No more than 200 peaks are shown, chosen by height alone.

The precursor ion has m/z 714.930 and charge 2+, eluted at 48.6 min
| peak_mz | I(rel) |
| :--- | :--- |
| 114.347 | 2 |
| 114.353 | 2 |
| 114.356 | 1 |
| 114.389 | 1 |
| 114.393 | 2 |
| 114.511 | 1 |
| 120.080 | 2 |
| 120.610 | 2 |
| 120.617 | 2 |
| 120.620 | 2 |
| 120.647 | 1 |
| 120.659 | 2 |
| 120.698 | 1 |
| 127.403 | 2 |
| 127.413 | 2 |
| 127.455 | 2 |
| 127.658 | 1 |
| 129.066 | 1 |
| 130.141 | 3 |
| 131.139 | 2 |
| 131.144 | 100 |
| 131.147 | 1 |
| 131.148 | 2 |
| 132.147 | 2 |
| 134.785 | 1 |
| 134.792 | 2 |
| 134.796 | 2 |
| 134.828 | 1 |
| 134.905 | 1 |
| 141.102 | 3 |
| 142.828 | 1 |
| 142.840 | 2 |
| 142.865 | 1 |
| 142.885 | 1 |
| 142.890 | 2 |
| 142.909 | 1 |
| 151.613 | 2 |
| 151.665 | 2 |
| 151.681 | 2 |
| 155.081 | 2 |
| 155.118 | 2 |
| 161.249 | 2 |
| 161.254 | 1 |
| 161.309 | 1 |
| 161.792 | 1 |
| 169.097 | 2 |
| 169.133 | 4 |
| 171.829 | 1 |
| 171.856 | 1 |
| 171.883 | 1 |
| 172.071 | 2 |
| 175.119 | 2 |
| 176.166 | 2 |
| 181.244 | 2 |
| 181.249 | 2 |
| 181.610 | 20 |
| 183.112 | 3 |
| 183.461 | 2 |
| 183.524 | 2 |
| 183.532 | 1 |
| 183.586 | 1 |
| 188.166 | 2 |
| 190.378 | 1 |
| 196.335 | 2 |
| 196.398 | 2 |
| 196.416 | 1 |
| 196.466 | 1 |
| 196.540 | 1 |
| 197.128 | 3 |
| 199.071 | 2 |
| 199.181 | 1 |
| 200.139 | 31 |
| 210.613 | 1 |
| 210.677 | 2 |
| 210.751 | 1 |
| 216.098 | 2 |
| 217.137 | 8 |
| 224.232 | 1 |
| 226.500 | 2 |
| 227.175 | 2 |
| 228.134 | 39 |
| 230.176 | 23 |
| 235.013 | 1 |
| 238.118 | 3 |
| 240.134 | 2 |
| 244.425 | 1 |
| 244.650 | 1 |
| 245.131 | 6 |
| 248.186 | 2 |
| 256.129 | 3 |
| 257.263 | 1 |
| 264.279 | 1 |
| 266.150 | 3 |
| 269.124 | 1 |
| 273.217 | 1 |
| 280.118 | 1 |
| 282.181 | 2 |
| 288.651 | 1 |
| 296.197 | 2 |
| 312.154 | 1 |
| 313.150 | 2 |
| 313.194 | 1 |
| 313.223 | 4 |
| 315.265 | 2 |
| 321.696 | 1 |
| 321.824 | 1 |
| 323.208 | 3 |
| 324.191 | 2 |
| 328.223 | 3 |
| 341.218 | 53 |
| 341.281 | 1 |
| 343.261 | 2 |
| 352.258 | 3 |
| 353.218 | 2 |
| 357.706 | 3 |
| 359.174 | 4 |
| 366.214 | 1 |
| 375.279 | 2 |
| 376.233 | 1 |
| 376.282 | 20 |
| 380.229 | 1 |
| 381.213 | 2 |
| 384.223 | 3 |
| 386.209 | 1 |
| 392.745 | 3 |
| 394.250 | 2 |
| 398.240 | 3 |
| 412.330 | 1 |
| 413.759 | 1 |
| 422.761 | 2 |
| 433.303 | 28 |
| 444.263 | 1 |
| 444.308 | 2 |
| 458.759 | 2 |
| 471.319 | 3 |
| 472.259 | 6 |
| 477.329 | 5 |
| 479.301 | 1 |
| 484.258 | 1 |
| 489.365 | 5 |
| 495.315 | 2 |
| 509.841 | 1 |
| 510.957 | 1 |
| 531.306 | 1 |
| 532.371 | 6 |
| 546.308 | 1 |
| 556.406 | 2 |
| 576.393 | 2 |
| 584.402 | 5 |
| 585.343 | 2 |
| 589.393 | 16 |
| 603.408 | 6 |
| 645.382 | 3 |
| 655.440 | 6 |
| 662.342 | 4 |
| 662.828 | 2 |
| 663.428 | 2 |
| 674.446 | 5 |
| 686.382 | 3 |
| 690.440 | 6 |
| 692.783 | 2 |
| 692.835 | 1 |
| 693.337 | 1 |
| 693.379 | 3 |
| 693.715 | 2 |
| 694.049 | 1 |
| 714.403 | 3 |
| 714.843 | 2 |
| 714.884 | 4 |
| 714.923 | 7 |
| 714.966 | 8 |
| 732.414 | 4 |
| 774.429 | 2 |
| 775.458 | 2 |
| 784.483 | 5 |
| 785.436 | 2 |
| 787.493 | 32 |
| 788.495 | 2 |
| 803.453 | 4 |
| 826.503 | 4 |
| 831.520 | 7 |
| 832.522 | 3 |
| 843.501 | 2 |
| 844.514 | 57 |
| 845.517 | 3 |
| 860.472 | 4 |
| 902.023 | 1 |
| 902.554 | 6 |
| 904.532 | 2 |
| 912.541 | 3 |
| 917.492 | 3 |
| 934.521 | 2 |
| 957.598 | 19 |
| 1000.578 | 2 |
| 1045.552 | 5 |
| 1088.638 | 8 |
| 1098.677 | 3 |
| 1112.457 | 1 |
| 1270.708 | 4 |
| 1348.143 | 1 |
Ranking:
* NILMIGPTGVGK[TMT6plex] (almost certain)
Mods: a TMT 6/10/11-plex tag on K12
Elemental formula: C61[13C]4H114N15[15N]O17S
Calculated monoisotopic mass: 1427.8373 Da
Explained intensity: 55%
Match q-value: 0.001
Source protein: ATP-dependent protease ATPase subunit HslU (hslU, P0A6H6)
Location: 52-63
Protein's organism: Escherichia coli
Precursor neutral mass: 1427.845 Da
Labelled peaks:
| m/z | ion |
|---|---|
| 130.141 | reporter ion |
| 131.139 | reporter ion |
| 131.144 | reporter ion |
| 131.147 | reporter ion |
| 131.148 | reporter ion |
| 132.147 | reporter ion 13C |
| 155.081 | int. GP |
| 199.181 | int. IL-CO |
| 200.139 | a2 |
| 217.137 | int. LM-CO |
| 227.175 | int. IL |
| 228.134 | b2 |
| 238.118 | int. GPT-H2O |
| 245.131 | int. LM |
| 256.129 | int. GPT |
| 313.150 | int. GPTG |
| 313.223 | a3 |
| 323.208 | b3-H2O |
| 324.191 | b3-NH3 |
| 341.218 | b3 |
| 376.282 | y1 |
| 394.250 | y6++ |
| 413.759 | y7-H2O++ |
| 422.761 | y7++ |
| 433.303 | y2 |
| 444.263 | a4 |
| 472.259 | b4 |
| 479.301 | y8++ |
| 532.371 | y3 |
| 585.343 | b5 |
| 589.393 | y4 |
| 690.440 | y5 |
| 787.493 | y6 |
| 788.495 | y6 13C |
| 826.503 | y7-H2O |
| 844.514 | y7 |
| 845.517 | y7 13C |
| 957.598 | y8 |
| 1088.638 | y9 |

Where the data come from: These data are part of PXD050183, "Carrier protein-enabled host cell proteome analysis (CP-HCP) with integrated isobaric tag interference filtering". Taxonomy: Escherichia coli. The sample: strain: DH5-alpha; material: cell lysate digest; medium: LB broth. Peptides were generated by digestion with trypsin. Spectra were acquired by HCD fragmentation; the instrument was Orbitrap Fusion.